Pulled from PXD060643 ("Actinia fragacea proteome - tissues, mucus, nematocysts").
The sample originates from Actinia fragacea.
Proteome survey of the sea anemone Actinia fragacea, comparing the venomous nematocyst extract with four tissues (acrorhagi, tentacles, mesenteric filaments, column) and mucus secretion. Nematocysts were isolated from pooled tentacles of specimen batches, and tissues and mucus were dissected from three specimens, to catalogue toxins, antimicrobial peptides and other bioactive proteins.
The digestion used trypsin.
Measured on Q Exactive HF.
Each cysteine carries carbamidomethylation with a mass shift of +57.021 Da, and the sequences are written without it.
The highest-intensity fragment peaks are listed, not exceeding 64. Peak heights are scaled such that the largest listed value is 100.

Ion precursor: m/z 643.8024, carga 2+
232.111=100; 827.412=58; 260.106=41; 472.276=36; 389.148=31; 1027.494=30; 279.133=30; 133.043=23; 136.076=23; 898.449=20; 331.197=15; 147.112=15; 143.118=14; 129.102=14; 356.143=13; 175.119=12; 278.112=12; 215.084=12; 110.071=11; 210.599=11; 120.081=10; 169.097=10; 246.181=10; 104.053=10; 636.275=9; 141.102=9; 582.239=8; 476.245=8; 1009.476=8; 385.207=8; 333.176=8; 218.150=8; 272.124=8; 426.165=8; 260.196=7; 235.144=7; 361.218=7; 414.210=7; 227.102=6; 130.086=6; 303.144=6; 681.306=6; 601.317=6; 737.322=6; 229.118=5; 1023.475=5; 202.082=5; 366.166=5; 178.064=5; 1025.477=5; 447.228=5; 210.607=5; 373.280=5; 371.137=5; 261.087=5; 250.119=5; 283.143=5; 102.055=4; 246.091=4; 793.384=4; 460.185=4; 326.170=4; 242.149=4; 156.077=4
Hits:
1. CVEAPEEPEVK (almost certain, 99%)
Modified residues: only the fixed ones | Calculated mass: 1285.5860 Da | Explained intensity: 60% | Bond coverage: 7 of 10 | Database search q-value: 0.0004 | From protein: Ubiquitin carboxyl-terminal hydrolase (LOC116289644, A0A6P8HA51) | Protein positions: 251-261 | Residues whose order the peaks leave open: C1-V2, P5-E6, P8-E9
Assignments: {"232.111": "a2", "827.412": "y7", "260.106": "b2", "472.276": "y4", "389.148": "b3", "1027.494": "y9", "133.043": "a1", "898.449": "y8", "147.112": "y1", "129.102": "y1-H2O", "356.143": "PEE internal", "169.097": "AP internal", "246.181": "y2", "141.102": "AP-CO internal", "582.239": "PEEPE internal", "1009.476": "y9-H2O", "414.210": "y7²⁺", "227.102": "PE internal", "130.086": "y1-NH3", "681.306": "PEEPEV internal", "601.317": "y5", "229.118": "VE internal", "371.137": "b3-H2O", "102.055": "immonium E", "460.185": "b4", "326.170": "PEV internal"}